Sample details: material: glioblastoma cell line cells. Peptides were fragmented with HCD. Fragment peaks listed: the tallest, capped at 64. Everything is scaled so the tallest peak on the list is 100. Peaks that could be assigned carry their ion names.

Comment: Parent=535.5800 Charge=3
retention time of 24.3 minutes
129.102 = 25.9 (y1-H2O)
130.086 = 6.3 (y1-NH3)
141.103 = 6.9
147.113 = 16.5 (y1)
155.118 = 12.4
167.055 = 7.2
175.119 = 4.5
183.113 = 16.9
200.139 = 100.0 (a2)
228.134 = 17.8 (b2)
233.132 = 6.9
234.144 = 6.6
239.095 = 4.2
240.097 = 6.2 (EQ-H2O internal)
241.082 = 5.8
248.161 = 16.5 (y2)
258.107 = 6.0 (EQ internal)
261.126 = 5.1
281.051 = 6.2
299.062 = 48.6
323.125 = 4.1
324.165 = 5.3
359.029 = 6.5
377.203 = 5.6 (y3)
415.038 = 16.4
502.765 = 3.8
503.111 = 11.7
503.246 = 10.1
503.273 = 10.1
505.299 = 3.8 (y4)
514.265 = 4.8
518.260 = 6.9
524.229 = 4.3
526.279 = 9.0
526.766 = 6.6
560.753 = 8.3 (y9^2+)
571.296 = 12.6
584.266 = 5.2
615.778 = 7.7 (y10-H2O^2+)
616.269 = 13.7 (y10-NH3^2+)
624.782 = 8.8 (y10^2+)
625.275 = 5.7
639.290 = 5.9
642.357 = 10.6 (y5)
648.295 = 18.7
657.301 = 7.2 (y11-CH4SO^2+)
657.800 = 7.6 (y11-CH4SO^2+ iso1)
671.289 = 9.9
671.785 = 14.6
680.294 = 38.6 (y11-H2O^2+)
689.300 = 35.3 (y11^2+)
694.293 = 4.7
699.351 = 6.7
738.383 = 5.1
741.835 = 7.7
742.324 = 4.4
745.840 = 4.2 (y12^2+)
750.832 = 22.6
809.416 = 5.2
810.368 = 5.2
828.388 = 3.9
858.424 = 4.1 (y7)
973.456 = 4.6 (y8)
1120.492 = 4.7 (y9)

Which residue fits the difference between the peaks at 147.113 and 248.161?
Here the gap is 101.048, a match for threonine (T) with its residue mass of 101.048.

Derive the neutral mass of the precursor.
First m/z − 1.00728, then × 3: 1603.718 Da.

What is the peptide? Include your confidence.
NIEQM[Oxidation]DTDHKETK 99%